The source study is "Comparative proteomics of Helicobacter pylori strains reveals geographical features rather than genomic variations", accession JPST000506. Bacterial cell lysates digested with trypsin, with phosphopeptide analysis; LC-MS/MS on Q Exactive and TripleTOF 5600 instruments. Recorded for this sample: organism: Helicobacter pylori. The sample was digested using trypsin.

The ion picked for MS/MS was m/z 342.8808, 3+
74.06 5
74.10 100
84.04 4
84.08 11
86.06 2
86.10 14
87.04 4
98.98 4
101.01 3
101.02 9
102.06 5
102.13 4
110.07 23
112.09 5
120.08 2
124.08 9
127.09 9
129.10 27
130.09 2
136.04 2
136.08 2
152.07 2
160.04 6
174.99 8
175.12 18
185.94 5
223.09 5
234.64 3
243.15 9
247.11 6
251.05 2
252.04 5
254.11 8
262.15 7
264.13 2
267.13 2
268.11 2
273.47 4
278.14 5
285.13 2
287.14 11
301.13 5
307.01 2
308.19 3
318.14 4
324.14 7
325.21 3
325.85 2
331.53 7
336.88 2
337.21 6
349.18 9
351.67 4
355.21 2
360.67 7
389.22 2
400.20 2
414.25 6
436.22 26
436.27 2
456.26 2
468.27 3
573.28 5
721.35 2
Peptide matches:
- [Carbamidomethyl]-RLSKPGRR: 0.30
Fragment matches: 84.08 is imm K-NH3; 86.10 is imm L/I; 112.09 is imm R-NH3; 175.12 is y1; 234.64 is y4-NH3²⁺; 243.15 is y4²⁺; 336.88 is prec-H2O³⁺; 337.21 is prec-NH3³⁺; 414.25 is b3; 468.27 is y4-NH3